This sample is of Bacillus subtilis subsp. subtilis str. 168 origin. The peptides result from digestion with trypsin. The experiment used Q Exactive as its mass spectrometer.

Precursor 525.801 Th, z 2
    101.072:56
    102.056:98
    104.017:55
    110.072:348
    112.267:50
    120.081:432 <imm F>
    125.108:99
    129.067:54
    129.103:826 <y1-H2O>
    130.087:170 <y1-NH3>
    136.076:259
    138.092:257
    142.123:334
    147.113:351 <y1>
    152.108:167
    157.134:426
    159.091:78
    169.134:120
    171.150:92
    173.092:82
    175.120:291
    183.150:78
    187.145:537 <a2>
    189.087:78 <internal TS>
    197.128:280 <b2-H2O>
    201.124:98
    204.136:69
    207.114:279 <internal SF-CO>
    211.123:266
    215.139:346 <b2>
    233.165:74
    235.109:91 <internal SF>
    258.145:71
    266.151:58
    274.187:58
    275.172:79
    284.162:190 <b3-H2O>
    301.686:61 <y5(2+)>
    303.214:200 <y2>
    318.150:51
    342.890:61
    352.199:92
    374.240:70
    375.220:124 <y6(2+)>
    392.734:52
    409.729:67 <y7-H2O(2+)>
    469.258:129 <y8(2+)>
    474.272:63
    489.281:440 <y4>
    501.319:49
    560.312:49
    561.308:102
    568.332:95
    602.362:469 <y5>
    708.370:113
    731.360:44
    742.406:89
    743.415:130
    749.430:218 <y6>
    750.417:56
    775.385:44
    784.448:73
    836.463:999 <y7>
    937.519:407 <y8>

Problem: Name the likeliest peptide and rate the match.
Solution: LTSFLADRK
Confidence in the match: 99%

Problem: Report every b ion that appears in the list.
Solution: b2.

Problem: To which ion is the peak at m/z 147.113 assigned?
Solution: The peak at m/z 147.113 comes from y1, that is, the last residue (K), charge 1+.